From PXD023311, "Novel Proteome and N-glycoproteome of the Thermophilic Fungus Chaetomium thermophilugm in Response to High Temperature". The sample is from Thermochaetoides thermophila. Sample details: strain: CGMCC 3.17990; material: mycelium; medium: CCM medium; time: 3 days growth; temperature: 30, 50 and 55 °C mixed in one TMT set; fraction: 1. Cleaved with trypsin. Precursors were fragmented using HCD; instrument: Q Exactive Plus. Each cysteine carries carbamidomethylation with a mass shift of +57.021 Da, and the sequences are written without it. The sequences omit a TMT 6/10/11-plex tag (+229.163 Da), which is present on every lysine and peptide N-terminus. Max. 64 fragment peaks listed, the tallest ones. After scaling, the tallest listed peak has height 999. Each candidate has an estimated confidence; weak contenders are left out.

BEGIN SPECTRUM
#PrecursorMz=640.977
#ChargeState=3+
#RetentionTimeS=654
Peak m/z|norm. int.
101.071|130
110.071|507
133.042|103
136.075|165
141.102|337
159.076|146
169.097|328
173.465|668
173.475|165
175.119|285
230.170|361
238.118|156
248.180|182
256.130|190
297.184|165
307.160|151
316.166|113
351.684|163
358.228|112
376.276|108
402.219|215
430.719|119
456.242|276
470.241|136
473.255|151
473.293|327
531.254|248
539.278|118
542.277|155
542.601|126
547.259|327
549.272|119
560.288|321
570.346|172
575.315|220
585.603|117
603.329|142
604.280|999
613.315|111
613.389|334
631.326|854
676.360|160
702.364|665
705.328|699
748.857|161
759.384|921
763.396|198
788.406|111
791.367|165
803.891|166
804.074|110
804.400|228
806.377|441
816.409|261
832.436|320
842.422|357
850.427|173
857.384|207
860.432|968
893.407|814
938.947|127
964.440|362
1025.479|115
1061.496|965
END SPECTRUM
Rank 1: DGASAAGTPASTTGGGGGGSR
ID confidence: 99%
Chemical formula: C72[13C]4H126N25[15N]O32; Intensity explained: 63%; Bonds covered: 14 of 20; From protein: Chromatin modification-related protein EAF6 (CTHT_0056650, G0SCB7); Residues: 154-174
Marked peaks: y1 = 175.119, y7 = 547.259, y8 = 604.280, y9 = 705.328, y10 = 806.377, y11 = 893.407, y12 = 964.440, y13 = 1061.496, y13 2+ = 531.254, b2 = 402.219, b3 = 473.255, b4 = 560.288, b5 = 631.326, b6 = 702.364, b7 = 759.384, b8 = 860.432, b4-H2O = 542.277, b5-H2O = 613.315, b8-H2O = 842.422, a5 = 603.329, a8 = 832.436, internal-PA-CO = 141.102, internal-AS = 159.076, internal-PA = 169.097, internal-GTP-H2O = 238.118, internal-GTP = 256.130, whole tag = 230.170